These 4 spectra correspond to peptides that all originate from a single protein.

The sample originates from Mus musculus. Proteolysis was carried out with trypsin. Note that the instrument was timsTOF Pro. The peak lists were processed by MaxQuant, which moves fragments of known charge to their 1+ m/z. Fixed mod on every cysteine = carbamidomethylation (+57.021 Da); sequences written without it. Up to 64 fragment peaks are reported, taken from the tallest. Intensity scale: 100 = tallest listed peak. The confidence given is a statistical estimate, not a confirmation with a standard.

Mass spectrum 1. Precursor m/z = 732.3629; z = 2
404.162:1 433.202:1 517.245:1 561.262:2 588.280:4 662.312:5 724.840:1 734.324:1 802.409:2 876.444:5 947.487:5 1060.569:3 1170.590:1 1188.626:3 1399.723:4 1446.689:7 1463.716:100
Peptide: M(ox)QQLAK(hib)TQEER
ID confidence: 90%
Assigned peaks:
404.162 1 b3
433.202 1 y3
517.245 1 b4
561.262 2 y4
588.280 4 b5
662.312 5 y5
724.840 1 unknown
734.324 1 unknown
802.409 2 b6
876.444 5 y6
947.487 5 y7
1060.569 3 y8
1170.590 1 y9-H2O
1188.626 3 y9
1399.723 4 unknown
1446.689 7 unknown
1463.716 100 parent

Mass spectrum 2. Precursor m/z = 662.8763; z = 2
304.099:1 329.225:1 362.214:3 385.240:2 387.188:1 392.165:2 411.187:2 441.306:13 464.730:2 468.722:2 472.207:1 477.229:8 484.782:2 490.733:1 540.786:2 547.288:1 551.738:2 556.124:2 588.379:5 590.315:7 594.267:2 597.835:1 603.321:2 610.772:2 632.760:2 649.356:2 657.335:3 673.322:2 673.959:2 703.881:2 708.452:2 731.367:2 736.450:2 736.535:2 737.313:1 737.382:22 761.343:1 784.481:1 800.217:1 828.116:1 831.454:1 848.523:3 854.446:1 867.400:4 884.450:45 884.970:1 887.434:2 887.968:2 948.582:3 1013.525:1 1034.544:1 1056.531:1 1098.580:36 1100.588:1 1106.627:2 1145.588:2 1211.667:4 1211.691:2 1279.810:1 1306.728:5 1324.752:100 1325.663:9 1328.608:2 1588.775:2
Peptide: LIK(hib)FFIDQSK
ID confidence: 90%
Assigned peaks:
304.099 1 unknown
329.225 1 unknown
362.214 3 unknown
385.240 2 unknown
387.188 1 unknown
392.165 2 unknown
411.187 2 unknown
441.306 13 b3
464.730 2 unknown
468.722 2 unknown
472.207 1 unknown
477.229 8 y4
484.782 2 unknown
490.733 1 unknown
540.786 2 y8-H2O^2
547.288 1 unknown
551.738 2 unknown
556.124 2 unknown
588.379 5 b4
590.315 7 y5
594.267 2 unknown
597.835 1 unknown
603.321 2 unknown
610.772 2 unknown
632.760 2 unknown
649.356 2 unknown
657.335 3 unknown
673.322 2 unknown
673.959 2 unknown
703.881 2 unknown
708.452 2 unknown
731.367 2 unknown
736.450 2 unknown
736.535 2 unknown
737.313 1 unknown
737.382 22 y6
761.343 1 unknown
784.481 1 unknown
800.217 1 unknown
828.116 1 unknown
831.454 1 unknown
848.523 3 b6
854.446 1 unknown
867.400 4 unknown
884.450 45 y7
884.970 1 unknown
887.434 2 unknown
887.968 2 unknown
948.582 3 unknown
1013.525 1 unknown
1034.544 1 unknown
1056.531 1 unknown
1098.580 36 y8
1100.588 1 unknown
1106.627 2 unknown
1145.588 2 unknown
1211.667 4 y9
1211.691 2 unknown
1279.810 1 unknown
1306.728 5 unknown
1324.752 100 parent
1325.663 9 unknown
1328.608 2 unknown
1588.775 2 unknown

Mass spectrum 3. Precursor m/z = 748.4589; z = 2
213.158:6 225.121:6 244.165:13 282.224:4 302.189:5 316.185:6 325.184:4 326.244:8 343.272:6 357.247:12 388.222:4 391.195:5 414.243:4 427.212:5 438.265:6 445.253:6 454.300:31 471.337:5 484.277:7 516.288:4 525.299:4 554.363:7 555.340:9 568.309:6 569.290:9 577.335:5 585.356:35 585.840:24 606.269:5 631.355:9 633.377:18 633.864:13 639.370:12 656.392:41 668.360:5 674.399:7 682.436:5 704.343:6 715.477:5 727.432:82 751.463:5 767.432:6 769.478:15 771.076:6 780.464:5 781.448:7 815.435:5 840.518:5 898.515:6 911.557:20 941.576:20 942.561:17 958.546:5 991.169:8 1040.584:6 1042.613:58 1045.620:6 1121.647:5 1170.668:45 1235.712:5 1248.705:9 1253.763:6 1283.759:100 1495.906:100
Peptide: VLIQTK(hib)AADILPK
ID confidence: 90%
Assigned peaks:
213.158 6 b2
225.121 6 unknown
244.165 13 y2
282.224 4 unknown
302.189 5 unknown
316.185 6 int TK(hib)
325.184 4 unknown
326.244 8 b3
343.272 6 unknown
357.247 12 y3
388.222 4 unknown
391.195 5 unknown
414.243 4 unknown
427.212 5 unknown
438.265 6 unknown
445.253 6 unknown
454.300 31 b4
471.337 5 unknown
484.277 7 unknown
516.288 4 unknown
525.299 4 unknown
554.363 7 unknown
555.340 9 b5
568.309 6 unknown
569.290 9 unknown
577.335 5 y10-NH3^2
585.356 35 y5
585.840 24 y10^2
606.269 5 unknown
631.355 9 unknown
633.377 18 y11-H2O^2
633.864 13 y11-NH3^2
639.370 12 y6-NH3
656.392 41 y6
668.360 5 unknown
674.399 7 unknown
682.436 5 unknown
704.343 6 unknown
715.477 5 unknown
727.432 82 y7
751.463 5 b6-H2O
767.432 6 unknown
769.478 15 b6
771.076 6 unknown
780.464 5 unknown
781.448 7 unknown
815.435 5 unknown
840.518 5 b7
898.515 6 unknown
911.557 20 b8
941.576 20 y8
942.561 17 unknown
958.546 5 unknown
991.169 8 unknown
1040.584 6 unknown
1042.613 58 y9
1045.620 6 unknown
1121.647 5 b10-H2O
1170.668 45 y10
1235.712 5 b11-NH3
1248.705 9 unknown
1253.763 6 unknown
1283.759 100 y11
1495.906 100 parent

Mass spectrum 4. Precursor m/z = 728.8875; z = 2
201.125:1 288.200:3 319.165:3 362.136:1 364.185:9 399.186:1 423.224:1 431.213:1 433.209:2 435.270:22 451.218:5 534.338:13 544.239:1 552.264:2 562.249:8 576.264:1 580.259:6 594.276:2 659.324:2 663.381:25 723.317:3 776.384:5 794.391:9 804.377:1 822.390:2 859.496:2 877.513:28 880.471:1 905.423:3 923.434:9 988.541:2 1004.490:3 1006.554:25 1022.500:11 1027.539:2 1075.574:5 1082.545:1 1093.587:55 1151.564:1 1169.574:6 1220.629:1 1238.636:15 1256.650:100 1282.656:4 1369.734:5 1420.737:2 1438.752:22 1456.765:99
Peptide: SLYSEK(hib)EVFIR
ID confidence: 90%
Assigned peaks:
201.125 1 b2
288.200 3 y2
319.165 3 unknown
362.136 1 unknown
364.185 9 b3
399.186 1 unknown
423.224 1 a4
431.213 1 int SEK(hib)
433.209 2 b4-H2O
435.270 22 y3
451.218 5 b4
534.338 13 y4
544.239 1 unknown
552.264 2 a5
562.249 8 b5-H2O
576.264 1 unknown
580.259 6 b5
594.276 2 int YSEK(hib)
659.324 2 unknown
663.381 25 y5
723.317 3 unknown
776.384 5 b6-H2O
794.391 9 b6
804.377 1 unknown
822.390 2 unknown
859.496 2 y6-H2O
877.513 28 y6
880.471 1 unknown
905.423 3 b7-H2O
923.434 9 b7
988.541 2 y7-H2O
1004.490 3 b8-H2O
1006.554 25 y7
1022.500 11 b8
1027.539 2 unknown
1075.574 5 y8-H2O
1082.545 1 unknown
1093.587 55 y8
1151.564 1 b9-H2O
1169.574 6 b9
1220.629 1 unknown
1238.636 15 y9-H2O
1256.650 100 y9
1282.656 4 b10
1369.734 5 y10
1420.737 2 unknown
1438.752 22 unknown
1456.765 99 parent

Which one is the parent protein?
Heat shock protein 75 kDa, mitochondrial (Trap1, Q9CQN1).

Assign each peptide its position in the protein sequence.
SLYSEKEVFIR (106-116), VLIQTKAADILPK (372-384), LIKFFIDQSK (424-433), MQQLAKTQEER (626-636).

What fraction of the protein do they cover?
Coverage 6% (45/706 residues).